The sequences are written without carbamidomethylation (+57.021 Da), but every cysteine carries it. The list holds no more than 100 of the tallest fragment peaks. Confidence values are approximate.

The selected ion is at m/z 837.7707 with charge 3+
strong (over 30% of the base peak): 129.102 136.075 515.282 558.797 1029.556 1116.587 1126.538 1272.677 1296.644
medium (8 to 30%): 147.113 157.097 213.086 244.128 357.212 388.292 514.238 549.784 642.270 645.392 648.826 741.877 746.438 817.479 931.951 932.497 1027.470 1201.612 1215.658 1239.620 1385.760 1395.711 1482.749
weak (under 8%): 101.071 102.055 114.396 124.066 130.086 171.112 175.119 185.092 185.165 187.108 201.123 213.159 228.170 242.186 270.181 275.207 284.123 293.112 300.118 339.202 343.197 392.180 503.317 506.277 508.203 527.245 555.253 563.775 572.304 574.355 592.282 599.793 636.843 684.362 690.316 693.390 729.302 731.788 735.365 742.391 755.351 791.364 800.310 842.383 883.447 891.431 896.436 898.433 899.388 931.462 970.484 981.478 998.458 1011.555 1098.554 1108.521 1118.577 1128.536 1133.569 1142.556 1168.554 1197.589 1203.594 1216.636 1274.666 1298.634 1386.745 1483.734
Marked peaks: 147.113 y1 | 275.207 y2 | 388.292 y3 | 503.317 y4 | 574.355 y5 | 645.392 y6 | 746.438 y7 | 817.479 y8 | 932.497 y9 | 1029.556 y10 | 515.282 y10++ | 1116.587 y11 | 558.797 y11++ | 1215.658 y12 | 1272.677 y13 | 636.843 y13++ | 1385.760 y14 | 693.390 y14++ | 228.170 b2 | 343.197 b3 | 572.304 b5 | 735.365 b6 | 898.433 b7 | 1027.470 b8 | 514.238 b8++ | 1126.538 b9 | 563.775 b9++ | 1239.620 b10 | 1296.644 b11 | 648.826 b11++ | 1395.711 b12 | 1482.749 b13 | 741.877 b13++ | 129.102 y1-H2O | 130.086 y1-NH3 | 1011.555 y10-H2O | 506.277 y10-H2O++ | 1133.569 y21-H2O++ | 1108.521 b9-H2O | 157.097 internal-GV | 171.112 internal-LG | 185.092 internal-SP | 185.165 internal-VL-CO | 187.108 internal-VS | 213.086 internal-PD | 213.159 internal-VL | 242.186 internal-IK | 244.128 internal-KD | 270.181 internal-VLG | 284.123 internal-PDA | 293.112 internal-YE | 300.118 internal-SPD | 357.212 internal-DIK | 392.180 internal-YEV | 508.203 internal-DTQY | 527.245 internal-PDATAA | 101.071 imm(Q) | 102.055 imm(E) | 136.075 imm(Y)
First choice: VKDTQYYEVLGVSPDATAADIKK
ID confidence: secure, 99%
Modified residues: none
Chemical formula: C112H179N27O38
Calculated mass: 2510.2904 Da
Bonds covered: 20 of 22
From protein: J domain-containing protein (AXG93_684s1160, A0A176W703)
Location: 2-24
Taxon: Marchantia polymorpha
Measured neutral mass: 2510.290 Da
Stretches of unproven order: V1-K2, T4-Q5

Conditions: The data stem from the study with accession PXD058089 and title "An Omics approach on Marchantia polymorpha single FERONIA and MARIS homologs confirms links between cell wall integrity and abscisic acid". Species of origin: Marchantia polymorpha. Enzyme used for proteolysis: trypsin. Fragment spectra were generated by HCD and measured on Q Exactive Plus.